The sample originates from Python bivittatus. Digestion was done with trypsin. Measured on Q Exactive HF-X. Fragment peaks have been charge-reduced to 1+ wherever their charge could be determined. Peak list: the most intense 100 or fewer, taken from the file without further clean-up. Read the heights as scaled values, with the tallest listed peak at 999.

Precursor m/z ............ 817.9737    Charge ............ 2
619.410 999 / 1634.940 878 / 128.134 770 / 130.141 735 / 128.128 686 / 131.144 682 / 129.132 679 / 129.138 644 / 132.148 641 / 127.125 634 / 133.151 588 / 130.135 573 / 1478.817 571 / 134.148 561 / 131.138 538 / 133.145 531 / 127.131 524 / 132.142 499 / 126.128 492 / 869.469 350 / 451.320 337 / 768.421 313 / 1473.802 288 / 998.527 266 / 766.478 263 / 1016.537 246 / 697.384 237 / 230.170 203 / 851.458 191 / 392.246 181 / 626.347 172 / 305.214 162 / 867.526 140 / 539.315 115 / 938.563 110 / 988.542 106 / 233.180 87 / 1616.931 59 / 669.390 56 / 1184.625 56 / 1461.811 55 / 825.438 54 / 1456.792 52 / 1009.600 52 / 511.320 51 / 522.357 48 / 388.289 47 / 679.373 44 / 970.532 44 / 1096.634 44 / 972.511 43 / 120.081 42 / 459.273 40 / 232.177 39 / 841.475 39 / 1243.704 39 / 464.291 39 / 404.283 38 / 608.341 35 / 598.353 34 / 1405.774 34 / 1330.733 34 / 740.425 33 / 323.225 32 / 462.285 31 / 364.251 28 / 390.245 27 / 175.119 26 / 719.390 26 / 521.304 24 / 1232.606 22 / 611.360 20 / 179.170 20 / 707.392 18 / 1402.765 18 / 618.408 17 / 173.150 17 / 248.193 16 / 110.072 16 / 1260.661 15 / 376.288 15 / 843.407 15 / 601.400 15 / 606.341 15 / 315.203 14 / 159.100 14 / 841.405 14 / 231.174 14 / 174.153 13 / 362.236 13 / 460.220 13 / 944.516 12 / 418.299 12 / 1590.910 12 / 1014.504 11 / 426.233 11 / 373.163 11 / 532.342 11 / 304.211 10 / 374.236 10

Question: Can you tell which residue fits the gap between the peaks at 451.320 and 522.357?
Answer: Observed difference: 71.037. Matching residue: alanine (A). Residue mass: 71.037.

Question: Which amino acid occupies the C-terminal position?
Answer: Lysine (K)

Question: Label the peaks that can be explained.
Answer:
immonium F 120.08
tag reporter 126.13
tag reporter 127.13
tag reporter 127.13
tag reporter 128.13
tag reporter 128.13
tag reporter 129.13
tag reporter 129.14
tag reporter 130.14
tag reporter 130.14
tag reporter 131.14
tag reporter 131.14
tag reporter 132.14
tag reporter 132.15
tag reporter 133.15
tag reporter 133.15
tag reporter 134.15
intact tag 305.21
a1 364.25
b1 392.25
y1 451.32
a2 511.32
b2-H2O 521.30
y2 522.36
b2 539.32
a3 598.35
y3-H2O 601.40
b3-H2O 608.34
y3 619.41
b3 626.35
a4 669.39
b4-H2O 679.37
b4 697.38
a5 740.43
y4 766.48
b5 768.42
a6 841.48
b6-H2O 851.46
y5 867.53
b6 869.47
y6 938.56
a7 988.54
b7-H2O 998.53
y7 1009.60
b7 1016.54
y8 1096.63
b9 1184.63
y9 1243.70
parent 1634.94

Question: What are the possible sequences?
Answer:
- [+304.2071]-SFSAATFPAK[+304.2071] (high)

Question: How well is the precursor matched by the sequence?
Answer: Calculated m/z: 817.9735; error: +0.2 ppm.

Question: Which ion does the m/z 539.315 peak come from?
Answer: m/z 539.315, ion b2, the first 2 residues (SF), charge 1+.

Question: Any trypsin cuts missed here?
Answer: Count: 0.